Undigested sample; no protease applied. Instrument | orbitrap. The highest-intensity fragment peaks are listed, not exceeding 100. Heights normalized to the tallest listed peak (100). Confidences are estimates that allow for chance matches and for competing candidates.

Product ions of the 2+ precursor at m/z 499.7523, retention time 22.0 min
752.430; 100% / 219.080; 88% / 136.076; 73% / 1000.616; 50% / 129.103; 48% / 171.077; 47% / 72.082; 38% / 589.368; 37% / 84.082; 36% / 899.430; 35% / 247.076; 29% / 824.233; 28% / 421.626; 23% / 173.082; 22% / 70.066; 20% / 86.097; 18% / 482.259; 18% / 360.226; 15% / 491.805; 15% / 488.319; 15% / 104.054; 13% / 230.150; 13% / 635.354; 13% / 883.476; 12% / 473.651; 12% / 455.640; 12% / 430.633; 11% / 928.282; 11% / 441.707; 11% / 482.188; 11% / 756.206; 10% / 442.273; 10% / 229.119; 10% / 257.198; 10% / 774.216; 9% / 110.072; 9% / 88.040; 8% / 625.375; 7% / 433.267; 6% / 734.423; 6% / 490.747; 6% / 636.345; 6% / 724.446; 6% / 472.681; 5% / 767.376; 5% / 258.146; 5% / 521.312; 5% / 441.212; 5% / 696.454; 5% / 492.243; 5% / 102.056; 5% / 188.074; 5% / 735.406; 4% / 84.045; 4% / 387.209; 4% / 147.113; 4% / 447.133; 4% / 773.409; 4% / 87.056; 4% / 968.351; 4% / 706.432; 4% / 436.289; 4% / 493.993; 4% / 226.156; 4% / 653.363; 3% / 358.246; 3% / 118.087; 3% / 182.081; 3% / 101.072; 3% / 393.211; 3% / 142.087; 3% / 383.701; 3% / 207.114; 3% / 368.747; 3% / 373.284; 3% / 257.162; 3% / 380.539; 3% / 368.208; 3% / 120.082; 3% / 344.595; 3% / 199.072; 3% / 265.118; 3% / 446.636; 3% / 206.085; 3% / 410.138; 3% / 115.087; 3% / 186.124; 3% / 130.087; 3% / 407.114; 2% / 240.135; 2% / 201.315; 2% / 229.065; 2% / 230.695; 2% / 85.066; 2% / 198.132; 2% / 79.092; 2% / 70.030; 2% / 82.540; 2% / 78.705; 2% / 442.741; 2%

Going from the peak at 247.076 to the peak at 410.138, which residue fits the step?
The match is tyrosine (Y): gap 163.062, residue mass 163.063.

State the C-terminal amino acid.
Valine, i.e. V.

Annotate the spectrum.
118.087 (y1+ +V) | 360.226 (y3+ +KN) | 488.319 (y4+ +K) | 589.368 (y5+ +T) | 752.430 (y6+ +Y) | 883.476 (y7+ +M) | 247.076 (b2+ +DM) | 410.138 (b3+ +Y) | 767.376 (b6+ +TKK) | 441.212 (b7++ +N) | 734.423 (y6-H2O+) | 735.406 (y6-NH3+) | 368.208 (y6-NH3++) | 229.065 (b2-H2O+) | 88.040 (a1+) | 219.080 (a2+) | 490.747 (precursor-H2O++) | 230.150 (int. TK) | 257.198 (int. KK) | 265.118 (int. YT) | 358.246 (int. TKK) | 393.211 (int. YTK) | 521.312 (int. YTKK) | 72.082 (imm V) | 84.082 (imm K-NH3) | 87.056 (imm N) | 104.054 (imm M) | 136.076 (imm Y)

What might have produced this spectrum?
DMYTKKNV
Reliability: very strong, 99%